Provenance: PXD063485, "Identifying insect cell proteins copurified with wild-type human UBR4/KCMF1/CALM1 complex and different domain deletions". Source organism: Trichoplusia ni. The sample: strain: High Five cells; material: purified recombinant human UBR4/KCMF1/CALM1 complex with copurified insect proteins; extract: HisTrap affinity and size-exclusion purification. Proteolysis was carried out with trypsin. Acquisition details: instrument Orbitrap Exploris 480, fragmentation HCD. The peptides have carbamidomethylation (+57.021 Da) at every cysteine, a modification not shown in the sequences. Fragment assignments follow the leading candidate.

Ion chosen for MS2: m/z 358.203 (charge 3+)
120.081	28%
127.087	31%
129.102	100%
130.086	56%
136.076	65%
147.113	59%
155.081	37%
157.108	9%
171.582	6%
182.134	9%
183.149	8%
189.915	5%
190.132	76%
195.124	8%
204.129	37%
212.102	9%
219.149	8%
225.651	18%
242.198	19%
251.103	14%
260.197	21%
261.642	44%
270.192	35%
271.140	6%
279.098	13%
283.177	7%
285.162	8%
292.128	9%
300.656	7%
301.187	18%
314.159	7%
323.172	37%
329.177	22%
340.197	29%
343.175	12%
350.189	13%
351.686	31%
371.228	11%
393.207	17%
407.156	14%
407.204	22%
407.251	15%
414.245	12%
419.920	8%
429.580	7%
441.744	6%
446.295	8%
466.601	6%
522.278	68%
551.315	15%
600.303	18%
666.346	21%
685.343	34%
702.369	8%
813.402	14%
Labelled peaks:
147.113	y(1) +K
260.197	y(2) +L
551.315	y(4) +YQ
666.346	y(5) +D
270.192	b(2) +RL
407.251	b(3) +H
204.129	b(3)(2+)
522.278	b(4) +D
261.642	b(4)(2+)
685.343	b(5) +Y
343.175	b(5)(2+)
813.402	b(6) +Q
407.204	b(6)(2+)
129.102	y(1)-H2O
130.086	y(1)-NH3
371.228	y(3)-NH3
127.087	b(2)-NH3(2+)
195.124	b(3)-H2O(2+)
242.198	a(2)
251.103	int DY-CO
279.098	int DY
292.128	int YQ
407.156	int DYQ
136.076	Y immonium
Ranking:
1) RLHDYQLK 99%
Chemical formula: C48H77N15O13
Theoretical neutral mass: 1071.5825 Da
Backbone bonds with an ion: 6 of 7
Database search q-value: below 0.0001
Residues whose order the peaks leave open: R1-L2